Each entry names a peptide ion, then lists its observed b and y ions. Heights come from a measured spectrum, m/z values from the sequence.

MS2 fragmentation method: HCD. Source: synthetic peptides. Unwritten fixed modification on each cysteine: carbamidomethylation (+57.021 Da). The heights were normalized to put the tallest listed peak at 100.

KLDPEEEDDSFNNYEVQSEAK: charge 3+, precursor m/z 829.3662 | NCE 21
790.3941(100) y7
661.3515(57) y6
848.8523(50) b14²⁺
562.2831(47) y5
767.3206(47) b13²⁺
953.4575(44) y8
434.2245(41) y4
357.2133(29) b3
1158.4797(25) b10
710.2991(24) b12²⁺
1067.5004(23) y9
1181.5433(22) y10
218.1499(21) y2
1305.5481(20) b11
913.3736(19) b15²⁺
591.2753(19) y10²⁺
579.7435(14) b10²⁺
1071.4476(13) b9
712.3512(13) b6
841.3938(13) b7
147.1128(12) y1
664.8095(10) y11²⁺
477.2324(10) y8²⁺
962.9078(9) b16²⁺
653.2777(9) b11²⁺
534.2538(9) y9²⁺
347.1925(8) y3
1419.5911(8) b12
1065.4427(7) y18²⁺
1026.9371(6) b17²⁺
956.4207(6) b8
583.3086(6) b5
1533.6340(5) b13
242.1863(4) b2
536.2275(4) b9²⁺
708.3255(3) y12²⁺
887.8738(3) y15²⁺
1070.4531(3) b18²⁺
1328.6117(2) y11
331.1794(2) y6²⁺
1134.9744(2) b19²⁺
765.8390(1) y13²⁺
395.7007(1) y7²⁺
952.3950(1) y16²⁺
1696.6973(1) b14
454.2660(1) b4
478.7140(1) b8²⁺
1122.9562(1) y19²⁺
1415.6438(1) y12

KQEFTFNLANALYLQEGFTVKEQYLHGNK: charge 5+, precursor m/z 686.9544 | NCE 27
945.9891(100) y16²⁺
895.4308(82) b7
1027.5208(76) y17²⁺
825.4177(71) y14²⁺
889.4470(60) y15²⁺
685.3495(45) y17³⁺
760.8964(44) y13²⁺
632.8196(38) b11²⁺
781.3879(34) b6
504.7611(33) b8²⁺
634.3195(30) b5
448.2191(28) b7²⁺
658.8515(25) y11²⁺
630.9951(23) y16³⁺
731.3835(22) y6
732.3857(21) y12²⁺
533.2719(20) b4
1008.5149(20) b8
597.3011(20) b10²⁺
1084.0627(18) y18²⁺
723.0443(18) y18³⁺
859.4421(15) y7
147.1128(12) y1
988.4847(12) y8
827.4354(12) b14²⁺
455.2361(11) y4
1116.5796(10) y9
318.1772(10) y3
808.4166(9) y21³⁺
330.1664(5) y8³⁺

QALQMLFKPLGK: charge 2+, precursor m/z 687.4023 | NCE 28
414.2711(100) y4
689.4344(68) y6
933.5590(66) y8
802.5186(60) y7
313.1870(59) b3
200.1030(46) b2
587.8545(45) y10²⁺
542.3661(44) y5
1061.6176(41) y9
1174.7017(34) y10
204.1343(33) y2
441.2456(17) b4
623.3730(14) y11²⁺
147.1128(13) y1
572.2861(12) b5
531.3124(11) y9²⁺
614.3495(11) b11²⁺
685.3702(11) b6
832.4386(9) b7
317.2183(8) y3
467.2831(5) y8²⁺
1170.6704(5) b10
960.5335(4) b8
1227.6918(2) b11

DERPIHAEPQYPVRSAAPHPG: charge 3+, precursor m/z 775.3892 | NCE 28
173.0921(100) y2
1076.5377(94) b19²⁺
959.4819(48) b17²⁺
640.3307(22) y12²⁺
688.8571(16) y13²⁺
948.4534(15) b8
1008.0083(12) b18²⁺
474.7303(8) b8²⁺
587.2860(8) b10²⁺
401.1779(6) b3
668.8177(6) b11²⁺
962.4948(6) y18²⁺
766.8782(5) b13²⁺
407.2037(5) y4
988.5323(4) y10
923.9634(4) b16²⁺
410.2090(3) b7²⁺
523.2567(2) b9²⁺
310.1510(2) y3
888.4448(2) b15²⁺
788.8970(1) y15²⁺
748.3737(1) b6
494.7698(1) y10²⁺
844.9288(1) b14²⁺

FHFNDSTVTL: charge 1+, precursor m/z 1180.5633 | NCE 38
285.1346(100) b2
432.2030(28) b3
661.2729(7) b5
546.2460(3) b4
748.3049(2) b6
233.1496(2) y2
849.3526(1) b7

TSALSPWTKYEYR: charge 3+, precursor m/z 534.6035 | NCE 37
859.4308(100) y6
571.7851(84) y8²⁺
338.1823(63) y2
630.2882(55) y4
1142.5629(51) y8
758.3832(44) y5
1045.5101(39) y7
189.0870(37) b2
615.3011(36) y9²⁺
523.2587(25) y7²⁺
175.1190(19) y1
1229.5950(15) y9
467.2249(14) y3
260.1241(9) b3
707.3617(6) y11²⁺
671.8431(4) y10²⁺
430.2191(3) y6²⁺
379.6952(3) y5²⁺
1342.6790(1) y10
373.2082(1) b4
750.8777(1) y12²⁺
460.2402(1) b5

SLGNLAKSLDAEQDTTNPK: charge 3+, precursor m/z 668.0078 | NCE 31
901.4500(100) y17²⁺
675.3308(97) y6
803.3893(91) y7
244.1656(89) y2
201.1234(83) b2
560.3038(56) y5
932.4319(42) y8
1318.6121(40) y12
759.3757(39) y14²⁺
1118.4960(35) y10
358.2085(33) y3
147.1128(33) y1
1003.4691(30) y9
459.2562(22) y4
659.8097(22) y12²⁺
999.5469(19) b10
723.8572(19) y13²⁺
1231.5801(18) y11
500.2771(14) b10²⁺
372.1878(14) b4
402.1983(13) y7²⁺
258.1448(13) b3
815.9178(12) y15²⁺
1199.6266(11) b12
772.3835(11) b15²⁺
556.3090(11) b6
1070.5841(11) b11
1446.7070(9) y13
600.3170(9) b12²⁺

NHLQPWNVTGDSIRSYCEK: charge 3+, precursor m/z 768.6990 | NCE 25
906.4227(100) y15²⁺
252.1091(55) b2
1026.9940(54) y17²⁺
493.2518(36) b4
365.1932(35) b3
970.4520(32) y16²⁺
521.7529(11) y8²⁺
1214.5470(7) y10
1315.5947(7) y11
147.1128(6) y1
1079.4922(6) b18²⁺
658.3010(5) y11²⁺
1014.9709(5) b17²⁺
764.8566(4) y13²⁺
842.3825(4) y6
890.4268(4) b7
436.1860(3) y3

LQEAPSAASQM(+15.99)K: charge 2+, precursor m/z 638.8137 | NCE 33
835.3978(100) y8
242.1499(83) b2
371.1925(42) b3
1035.4775(34) y10
906.4349(24) y9
418.2025(17) y8²⁺
442.2296(13) b4
509.2388(13) y4
580.2759(12) y5
738.3451(8) y7
651.3130(7) y6
294.1482(6) y2
422.2068(3) y3
582.2717(2) y11²⁺
147.1128(2) y1
453.7211(2) y9²⁺
697.3515(1) b7
768.3887(1) b8
539.2824(1) b5